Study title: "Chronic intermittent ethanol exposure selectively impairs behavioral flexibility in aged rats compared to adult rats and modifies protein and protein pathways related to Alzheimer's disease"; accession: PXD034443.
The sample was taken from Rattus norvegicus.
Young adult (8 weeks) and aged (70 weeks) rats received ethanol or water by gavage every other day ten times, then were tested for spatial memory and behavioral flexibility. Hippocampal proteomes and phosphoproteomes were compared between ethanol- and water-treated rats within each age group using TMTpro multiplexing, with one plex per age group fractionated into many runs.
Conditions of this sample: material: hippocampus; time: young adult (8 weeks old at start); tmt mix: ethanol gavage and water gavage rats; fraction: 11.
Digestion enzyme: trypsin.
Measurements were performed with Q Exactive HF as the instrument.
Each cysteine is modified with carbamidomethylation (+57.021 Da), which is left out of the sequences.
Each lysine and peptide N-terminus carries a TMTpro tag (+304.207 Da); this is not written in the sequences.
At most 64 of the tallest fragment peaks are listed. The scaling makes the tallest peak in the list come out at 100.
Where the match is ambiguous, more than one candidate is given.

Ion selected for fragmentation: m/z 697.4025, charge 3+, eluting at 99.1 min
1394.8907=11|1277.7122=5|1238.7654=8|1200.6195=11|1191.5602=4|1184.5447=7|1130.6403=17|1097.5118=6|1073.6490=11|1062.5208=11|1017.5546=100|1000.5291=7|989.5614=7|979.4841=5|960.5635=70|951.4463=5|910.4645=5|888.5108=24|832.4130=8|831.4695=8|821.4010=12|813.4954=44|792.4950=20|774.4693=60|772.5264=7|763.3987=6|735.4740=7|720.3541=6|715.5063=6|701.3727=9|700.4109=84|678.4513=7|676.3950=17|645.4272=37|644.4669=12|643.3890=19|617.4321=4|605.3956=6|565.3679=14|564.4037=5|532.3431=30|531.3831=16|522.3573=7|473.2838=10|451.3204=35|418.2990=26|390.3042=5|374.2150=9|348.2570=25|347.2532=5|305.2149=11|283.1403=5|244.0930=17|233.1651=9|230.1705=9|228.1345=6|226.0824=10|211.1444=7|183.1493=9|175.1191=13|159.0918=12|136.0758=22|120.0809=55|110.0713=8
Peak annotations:
175.12  y1
374.22  y4
473.28  y5
643.39  y7
700.41  y8
813.50  y9
960.56  y10
1073.65  y11
418.30  b1
532.34  b2
645.43  b3
774.47  b4
888.51  b5
1017.55  b6
1130.64  b7
1277.71  b8
1000.53  b6-NH3
390.30  a1
617.43  a3
989.56  a6
226.08  int. EN-H2O
228.13  int. NL
244.09  int. EN
120.08  Imm-F
305.21  tag ion
Match: LNLENEIFIGGLVGAAR
Confidence: 99%
PTMs: only the fixed ones
Chemical formula: C88[13C]7H157N23[15N]2O27
Theoretical neutral mass: 2089.1856 Da
Backbone bonds with an ion: 13 of 16
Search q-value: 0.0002
Source protein: Contactin-associated protein 1 (Cntnap1, P97846)
Species: Rattus norvegicus
Order taken from the database: G11-L12, G14-A16